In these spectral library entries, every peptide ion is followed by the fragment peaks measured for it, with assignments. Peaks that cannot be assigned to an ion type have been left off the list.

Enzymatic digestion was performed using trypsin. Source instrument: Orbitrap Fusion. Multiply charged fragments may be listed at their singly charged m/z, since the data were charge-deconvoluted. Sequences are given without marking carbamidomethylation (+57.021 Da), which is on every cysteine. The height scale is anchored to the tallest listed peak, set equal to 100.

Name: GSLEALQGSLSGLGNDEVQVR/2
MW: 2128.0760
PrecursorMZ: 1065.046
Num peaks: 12
175.119 35 y1+
387.187 22 b4+
402.243 18 y3+
440.214 46 b5-H2O+
501.311 19 y4+
553.295 21 b6-H2O+
630.358 40 y5+
916.449 100 y8+
1086.548 81 y10+
1173.571 92 y11+
1286.657 27 y12+
1430.700 66 y14+
Probability: 99%